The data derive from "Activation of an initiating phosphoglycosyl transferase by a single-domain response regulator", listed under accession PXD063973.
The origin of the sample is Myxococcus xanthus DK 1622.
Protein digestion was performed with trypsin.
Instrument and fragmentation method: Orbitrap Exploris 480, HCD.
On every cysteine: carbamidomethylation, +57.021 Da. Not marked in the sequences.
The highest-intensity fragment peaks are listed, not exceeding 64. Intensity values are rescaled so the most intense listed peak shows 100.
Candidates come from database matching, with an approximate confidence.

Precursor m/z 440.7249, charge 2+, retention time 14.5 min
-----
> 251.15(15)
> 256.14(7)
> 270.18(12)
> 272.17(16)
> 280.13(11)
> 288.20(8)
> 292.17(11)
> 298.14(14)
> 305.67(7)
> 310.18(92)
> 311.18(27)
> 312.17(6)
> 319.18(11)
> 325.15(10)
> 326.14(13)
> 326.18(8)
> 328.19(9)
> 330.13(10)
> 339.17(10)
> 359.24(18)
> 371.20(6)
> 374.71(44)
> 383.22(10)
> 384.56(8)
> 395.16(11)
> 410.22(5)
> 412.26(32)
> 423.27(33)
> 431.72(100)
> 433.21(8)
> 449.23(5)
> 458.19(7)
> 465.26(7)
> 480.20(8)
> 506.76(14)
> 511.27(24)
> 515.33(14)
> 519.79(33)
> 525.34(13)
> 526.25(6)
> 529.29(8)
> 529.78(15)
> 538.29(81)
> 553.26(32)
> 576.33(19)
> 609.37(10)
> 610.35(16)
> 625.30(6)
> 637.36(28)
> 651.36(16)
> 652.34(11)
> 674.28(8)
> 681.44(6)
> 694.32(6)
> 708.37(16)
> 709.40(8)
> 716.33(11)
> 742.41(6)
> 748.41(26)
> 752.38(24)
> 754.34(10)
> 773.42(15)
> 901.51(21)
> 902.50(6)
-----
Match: QDVDIYK [0.99]
Formula: C39H61N9O14
Matched intensity: 42%
Backbone bonds with an ion: 5 of 6
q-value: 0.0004
Order not fixed by the main ion series: Y6-K7
Assigned peaks:
ion	m/z
precursor-H2O++	431.72
y(2)	310.18
y(4)	538.29
y(3)	423.27
b(5)-H2O	553.26
y(5)	637.36
y(6)	752.38
b(3)-NH3	326.14
y(2)-H2O	292.17
y(5)++	319.18
b(6)-H2O	716.33
b(3)-H2O	325.15
int(DVD)	330.13
int(VDI)	328.19
b(4)	458.19